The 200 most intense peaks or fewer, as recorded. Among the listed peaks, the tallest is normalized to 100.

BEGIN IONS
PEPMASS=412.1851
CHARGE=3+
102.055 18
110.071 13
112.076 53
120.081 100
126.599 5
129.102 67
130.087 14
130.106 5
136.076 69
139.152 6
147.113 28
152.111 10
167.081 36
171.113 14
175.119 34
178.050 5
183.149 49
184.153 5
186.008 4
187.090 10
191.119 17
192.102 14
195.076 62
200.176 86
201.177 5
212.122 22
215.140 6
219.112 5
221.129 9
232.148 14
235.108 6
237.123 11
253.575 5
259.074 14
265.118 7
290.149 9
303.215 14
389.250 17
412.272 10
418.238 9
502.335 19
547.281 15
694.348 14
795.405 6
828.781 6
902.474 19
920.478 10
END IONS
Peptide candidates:
  EM[+15.9949]YTFEDRK | 0.99
Elemental formula: C53H79N13O19S
Share of listed intensity explained: 39%
Bonds covered: 6 of 8
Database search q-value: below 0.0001
Measured neutral mass: 1233.533 Da
Order not shown by the fragments: E1-Y3
Explained peaks: 102.055 -> a1; 120.081 -> Imm-F; 129.102 -> y1-H2O; 130.087 -> y1-NH3; 130.106 -> y1-H2O iso1; 136.076 -> Imm-Y; 147.113 -> y1; 152.111 -> y2 2+; 259.074 -> b2-H2O; 303.215 -> y2; 418.238 -> y3; 547.281 -> y4; 694.348 -> y5; 795.405 -> y6

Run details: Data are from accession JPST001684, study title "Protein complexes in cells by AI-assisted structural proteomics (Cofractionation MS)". Taxonomy: Bacillus subtilis subsp. subtilis str. 168. Experimental condition: strain: 168. Cleaved with trypsin. Acquired on Q Exactive.